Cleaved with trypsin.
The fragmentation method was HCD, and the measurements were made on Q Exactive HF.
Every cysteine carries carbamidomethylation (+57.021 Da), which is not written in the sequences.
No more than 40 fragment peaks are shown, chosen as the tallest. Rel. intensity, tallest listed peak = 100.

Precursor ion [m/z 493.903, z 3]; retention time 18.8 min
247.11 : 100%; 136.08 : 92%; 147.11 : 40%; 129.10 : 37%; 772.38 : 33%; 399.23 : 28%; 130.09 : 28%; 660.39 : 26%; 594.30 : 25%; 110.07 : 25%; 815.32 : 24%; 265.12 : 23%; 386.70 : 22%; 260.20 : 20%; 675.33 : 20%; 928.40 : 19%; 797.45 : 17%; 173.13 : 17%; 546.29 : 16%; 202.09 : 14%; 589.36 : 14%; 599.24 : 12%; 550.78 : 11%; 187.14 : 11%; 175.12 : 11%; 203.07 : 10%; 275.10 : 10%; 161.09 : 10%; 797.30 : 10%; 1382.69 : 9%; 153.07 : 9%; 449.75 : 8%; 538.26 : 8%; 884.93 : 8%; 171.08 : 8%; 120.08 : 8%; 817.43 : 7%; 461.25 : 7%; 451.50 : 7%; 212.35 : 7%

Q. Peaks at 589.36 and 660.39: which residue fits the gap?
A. Gap 71.03: alanine (A), residue mass 71.04.

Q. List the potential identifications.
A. EYSDSTHASEILK (99%)

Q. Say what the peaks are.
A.
136.08  Y immonium
147.11  y1
129.10  y1-H2O
399.23  y7 2+
130.09  y1-NH3
660.39  y6
594.30  y11 2+
110.07  H immonium
265.12  a2
260.20  y2
797.45  y7
589.36  y5
550.78  y10 2+
187.14  y3 2+
203.07  SD internal
275.10  b2-H2O
449.75  y8 2+

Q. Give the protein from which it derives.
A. Histone demethylase JHD2 (JHD2, P47156), residues 104 to 116.

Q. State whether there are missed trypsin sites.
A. None were missed.

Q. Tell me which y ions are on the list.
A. y1, y2, y3, y5, y6, y7, y8, y10 and y11.